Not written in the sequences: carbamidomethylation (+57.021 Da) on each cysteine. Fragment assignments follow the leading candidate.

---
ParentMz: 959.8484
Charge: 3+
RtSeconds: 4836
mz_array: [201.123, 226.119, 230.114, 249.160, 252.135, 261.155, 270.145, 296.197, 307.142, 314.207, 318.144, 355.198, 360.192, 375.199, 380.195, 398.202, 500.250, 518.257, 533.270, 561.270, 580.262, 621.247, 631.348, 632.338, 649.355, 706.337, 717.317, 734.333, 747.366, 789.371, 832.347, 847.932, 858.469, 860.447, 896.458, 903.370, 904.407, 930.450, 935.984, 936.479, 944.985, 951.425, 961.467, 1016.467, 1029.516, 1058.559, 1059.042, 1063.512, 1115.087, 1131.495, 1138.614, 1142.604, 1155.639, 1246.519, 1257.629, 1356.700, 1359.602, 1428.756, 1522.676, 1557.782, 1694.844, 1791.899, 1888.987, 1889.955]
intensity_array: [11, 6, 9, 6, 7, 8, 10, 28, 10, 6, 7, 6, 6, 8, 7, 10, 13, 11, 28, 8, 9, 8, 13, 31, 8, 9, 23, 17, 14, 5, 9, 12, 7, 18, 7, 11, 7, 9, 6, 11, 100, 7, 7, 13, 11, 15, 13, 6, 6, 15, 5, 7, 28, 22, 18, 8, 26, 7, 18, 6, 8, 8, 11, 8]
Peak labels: 261.155 y2 | 375.199 y3 | 533.270 y5 | 632.338 y6 | 747.366 y7 | 860.447 y8 | 1155.639 y11 | 1428.756 y13 | 1557.782 y14 | 1694.844 y15 | 847.932 y15^2 | 1791.899 y16 | 896.458 y16^2 | 1888.987 y17 | 944.985 y17^2 | 1058.559 y20^2 | 1115.087 y21^2 | 201.123 b2 | 314.207 b3 | 649.355 b6 | 230.114 y4-NH3^2 | 1138.614 y11-NH3 | 935.984 y17-H2O^2 | 936.479 y17-NH3^2 | 296.197 b3-H2O | 631.348 b6-H2O | 858.469 b9-H2O | 621.247 int PPHEC | 734.333 int PPHECL
Likeliest peptide: LSLYTALGGIPPHECLPVVLDVGTNNK - 99%
PTMs: only the fixed ones
Molecular formula: C129H209N33O39S
Mass error: +4.4 ppm
Share of listed intensity explained: 55%
Backbone bonds with an ion: 16 of 26
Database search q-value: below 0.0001
Residues the ladder does not order: L1-S2, Y4-A6, G8-I10, C15-L16, P17-V19, G23-T24, N26-K27

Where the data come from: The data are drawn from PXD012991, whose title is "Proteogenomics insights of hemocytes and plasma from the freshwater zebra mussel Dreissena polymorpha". The origin of the sample is Dreissena polymorpha. For digestion, trypsin was used. Run on Q Exactive.